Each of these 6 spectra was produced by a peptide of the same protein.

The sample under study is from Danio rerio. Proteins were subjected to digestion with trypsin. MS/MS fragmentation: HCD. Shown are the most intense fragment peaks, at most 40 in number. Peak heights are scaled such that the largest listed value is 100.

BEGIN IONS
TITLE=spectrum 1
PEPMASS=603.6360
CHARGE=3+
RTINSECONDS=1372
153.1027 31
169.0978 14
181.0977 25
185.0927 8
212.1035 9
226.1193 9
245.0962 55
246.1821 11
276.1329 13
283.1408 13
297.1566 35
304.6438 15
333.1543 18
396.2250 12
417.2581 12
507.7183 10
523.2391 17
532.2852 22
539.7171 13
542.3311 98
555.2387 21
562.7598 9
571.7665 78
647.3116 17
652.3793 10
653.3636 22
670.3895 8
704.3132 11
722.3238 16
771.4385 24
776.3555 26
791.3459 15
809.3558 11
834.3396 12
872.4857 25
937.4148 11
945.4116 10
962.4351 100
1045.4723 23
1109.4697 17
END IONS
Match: PAGGPGGGGGGSQTTQPAQVK [confident, 99%]
Fragment matches: 246.1821 y(2), 542.3311 y(5), 670.3895 y(6), 771.4385 y(7), 872.4857 y(8), 169.0978 b(2), 226.1193 b(3), 283.1408 b(4), 722.3238 b(11), 809.3558 b(12), 937.4148 b(13), 653.3636 y(6)-NH3, 704.3132 b(11)-H2O, 791.3459 b(12)-H2O, 212.1035 int GGP, 297.1566 int QPA, 396.2250 int PAQV

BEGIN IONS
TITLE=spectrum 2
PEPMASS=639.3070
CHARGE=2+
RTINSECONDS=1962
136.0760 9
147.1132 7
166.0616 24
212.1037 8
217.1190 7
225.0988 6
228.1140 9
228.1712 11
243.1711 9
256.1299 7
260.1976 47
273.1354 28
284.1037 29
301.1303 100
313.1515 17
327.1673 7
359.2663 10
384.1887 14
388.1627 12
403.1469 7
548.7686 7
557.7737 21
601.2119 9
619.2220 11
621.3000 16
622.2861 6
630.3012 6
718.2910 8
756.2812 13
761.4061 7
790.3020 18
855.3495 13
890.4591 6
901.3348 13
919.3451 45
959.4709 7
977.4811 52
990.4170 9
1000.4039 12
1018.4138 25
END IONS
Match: YHSESGEEVKL [confident, 99%]
Fragment matches: 260.1976 y(2), 359.2663 y(3), 761.4061 y(7), 977.4811 y(9), 557.7737 y(10)^2, 301.1303 b(2), 388.1627 b(3), 790.3020 b(7), 919.3451 b(8), 1018.4138 b(9), 243.1711 y(2)-NH3, 959.4709 y(9)-H2O, 548.7686 y(10)-H2O^2, 901.3348 b(8)-H2O, 1000.4039 b(9)-H2O, 273.1354 a(2), 990.4170 a(9), 630.3012 parent-H2O^2, 225.0988 int HS, 228.1712 int VK, 403.1469 int ESGE, 136.0760 Imm-Y

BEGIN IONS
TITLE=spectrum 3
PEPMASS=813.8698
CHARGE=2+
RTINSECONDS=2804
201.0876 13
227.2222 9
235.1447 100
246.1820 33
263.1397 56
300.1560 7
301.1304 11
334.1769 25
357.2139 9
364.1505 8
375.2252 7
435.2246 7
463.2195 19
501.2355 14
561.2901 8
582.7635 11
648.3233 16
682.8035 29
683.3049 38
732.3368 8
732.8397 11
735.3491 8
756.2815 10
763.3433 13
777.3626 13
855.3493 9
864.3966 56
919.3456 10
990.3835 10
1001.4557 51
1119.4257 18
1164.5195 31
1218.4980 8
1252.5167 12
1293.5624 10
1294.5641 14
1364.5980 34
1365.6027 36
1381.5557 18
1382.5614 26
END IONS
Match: YVAEYHSESGEEVK [confident, 99%]
Fragment matches: 246.1820 y(2), 375.2252 y(3), 561.2901 y(5), 648.3233 y(6), 777.3626 y(7), 864.3966 y(8), 1001.4557 y(9), 501.2355 y(9)^2, 1164.5195 y(10), 582.7635 y(10)^2, 1293.5624 y(11), 1364.5980 y(12), 682.8035 y(12)^2, 732.3368 y(13)^2, 263.1397 b(2), 334.1769 b(3), 463.2195 b(4), 763.3433 b(6), 1252.5167 b(11), 1381.5557 b(12), 357.2139 y(3)-H2O, 235.1447 a(2), 435.2246 a(4), 735.3491 a(6), 201.0876 int AE, 300.1560 int VAE, 301.1304 int YH, 364.1505 int AEY, 683.3049 y(12)^2 iso1, 732.8397 y(13)^2 iso1, 1294.5641 y(11) iso1, 1365.6027 y(12) iso1, 1382.5614 b(12) iso1

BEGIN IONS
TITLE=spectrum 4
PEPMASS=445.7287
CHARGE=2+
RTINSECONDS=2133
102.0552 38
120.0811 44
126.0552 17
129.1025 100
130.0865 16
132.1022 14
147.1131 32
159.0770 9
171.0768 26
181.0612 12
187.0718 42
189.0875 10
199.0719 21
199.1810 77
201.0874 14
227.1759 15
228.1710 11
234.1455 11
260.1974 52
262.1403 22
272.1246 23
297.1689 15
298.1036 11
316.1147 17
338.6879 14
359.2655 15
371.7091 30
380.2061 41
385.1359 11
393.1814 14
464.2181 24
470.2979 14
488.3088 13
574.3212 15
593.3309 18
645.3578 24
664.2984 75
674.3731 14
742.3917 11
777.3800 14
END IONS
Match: ESGEEVKL [confident, 99%]
Fragment matches: 132.1022 y(1), 260.1974 y(2), 359.2655 y(3), 488.3088 y(4), 674.3731 y(6), 470.2979 y(4)-H2O, 199.0719 b(2)-H2O, 385.1359 b(4)-H2O, 102.0552 a(1), 189.0875 a(2), 298.1036 int GEE-H2O, 316.1147 int GEE

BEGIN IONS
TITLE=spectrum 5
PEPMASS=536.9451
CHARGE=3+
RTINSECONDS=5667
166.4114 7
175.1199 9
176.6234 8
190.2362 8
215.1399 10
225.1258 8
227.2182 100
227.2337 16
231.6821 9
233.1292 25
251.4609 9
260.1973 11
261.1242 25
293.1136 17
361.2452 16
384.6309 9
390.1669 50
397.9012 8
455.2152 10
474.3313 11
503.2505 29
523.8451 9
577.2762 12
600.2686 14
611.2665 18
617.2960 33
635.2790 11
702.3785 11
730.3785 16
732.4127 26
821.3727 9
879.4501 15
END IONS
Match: PYEINLM[+15.9949]EELTLK [confident, 99%]
Fragment matches: 260.1973 y(2), 361.2452 y(3), 474.3313 y(4), 732.4127 y(6), 879.4501 y(7), 261.1242 b(2), 390.1669 b(3), 503.2505 b(4), 617.2960 b(5), 730.3785 b(6), 600.2686 b(5)-NH3, 233.1292 a(2), 702.3785 a(6), 215.1399 int LT, 293.1136 int YE

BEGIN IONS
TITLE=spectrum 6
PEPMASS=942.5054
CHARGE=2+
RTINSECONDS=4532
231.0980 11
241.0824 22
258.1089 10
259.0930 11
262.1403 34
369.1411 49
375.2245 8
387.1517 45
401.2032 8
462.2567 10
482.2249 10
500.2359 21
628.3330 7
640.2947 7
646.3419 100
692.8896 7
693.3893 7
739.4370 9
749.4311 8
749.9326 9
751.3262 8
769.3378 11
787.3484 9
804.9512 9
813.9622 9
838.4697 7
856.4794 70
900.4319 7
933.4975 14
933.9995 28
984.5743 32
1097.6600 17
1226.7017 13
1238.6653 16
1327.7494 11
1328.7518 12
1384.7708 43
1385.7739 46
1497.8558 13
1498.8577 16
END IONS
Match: EEQLGTEIKPIPSSIDK [confident, 99%]
Fragment matches: 262.1403 y(2), 375.2245 y(3), 462.2567 y(4), 646.3419 y(6), 856.4794 y(8), 984.5743 y(9), 1097.6600 y(10), 1226.7017 y(11), 1327.7494 y(12), 1384.7708 y(13), 692.8896 y(13)^2, 1497.8558 y(14), 749.4311 y(14)^2, 259.0930 b(2), 387.1517 b(3), 500.2359 b(4), 787.3484 b(7), 900.4319 b(8), 1238.6653 b(11), 628.3330 y(6)-H2O, 838.4697 y(8)-H2O, 804.9512 y(15)-NH3^2, 241.0824 b(2)-H2O, 369.1411 b(3)-H2O, 482.2249 b(4)-H2O, 640.2947 b(6)-H2O, 769.3378 b(7)-H2O, 231.0980 a(2), 933.4975 parent-H2O^2, 258.1089 int EQ, 401.2032 int LGTE, 693.3893 y(13)^2 iso1, 749.9326 y(14)^2 iso1, 933.9995 parent-H2O^2 iso1, 1328.7518 y(12) iso1, 1385.7739 y(13) iso1, 1498.8577 y(14) iso1

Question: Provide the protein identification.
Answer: Probable ATP-dependent RNA helicase DDX6 (ddx6, A0AC58HUN9).

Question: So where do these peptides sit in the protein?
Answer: PAGGPGGGGGGSQTTQPAQVK (27-47), PYEINLMEELTLK (296-308), EEQLGTEIKPIPSSIDK (451-467), YVAEYHSESGEEVK (470-483), YHSESGEEVKL (474-484), ESGEEVKL (477-484).

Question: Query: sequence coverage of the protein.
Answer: The peptides include 66 of the 484 residues of the protein (14%).